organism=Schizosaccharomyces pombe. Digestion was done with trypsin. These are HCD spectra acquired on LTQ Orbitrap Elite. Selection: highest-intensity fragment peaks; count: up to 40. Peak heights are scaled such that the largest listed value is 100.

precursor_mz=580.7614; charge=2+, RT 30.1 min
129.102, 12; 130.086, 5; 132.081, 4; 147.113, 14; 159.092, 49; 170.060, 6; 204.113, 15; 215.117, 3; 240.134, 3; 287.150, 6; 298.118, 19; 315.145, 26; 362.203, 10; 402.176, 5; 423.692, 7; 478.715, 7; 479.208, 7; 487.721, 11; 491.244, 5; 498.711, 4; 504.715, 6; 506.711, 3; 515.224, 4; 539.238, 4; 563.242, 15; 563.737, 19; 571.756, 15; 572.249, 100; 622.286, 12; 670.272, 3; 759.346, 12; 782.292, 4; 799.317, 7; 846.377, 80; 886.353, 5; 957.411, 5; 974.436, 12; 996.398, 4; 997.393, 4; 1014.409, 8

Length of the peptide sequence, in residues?
9 amino acid residues.

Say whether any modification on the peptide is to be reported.
No modification to report.

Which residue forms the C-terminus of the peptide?
Residue: lysine (K).

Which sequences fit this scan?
{"WQSHMESQK": "firm, 99%"}

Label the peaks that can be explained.
129.102 (y1-H2O), 130.086 (y1-NH3), 147.113 (y1), 159.092 (imm. W), 287.150 (a2), 298.118 (b2-NH3), 315.145 (b2), 362.203 (y3), 402.176 (b3), 423.692 (y7²⁺), 478.715 (y8-H2O²⁺), 479.208 (y8-NH3²⁺), 487.721 (y8²⁺), 491.244 (y4), 539.238 (b4), 571.756 (parent-H2O²⁺), 572.249 (parent-NH3²⁺), 622.286 (y5), 670.272 (b5), 759.346 (y6), 782.292 (b6-NH3), 799.317 (b6), 846.377 (y7), 886.353 (b7), 957.411 (y8-NH3), 974.436 (y8), 996.398 (b8-H2O), 997.393 (b8-H2O iso1), 1014.409 (b8)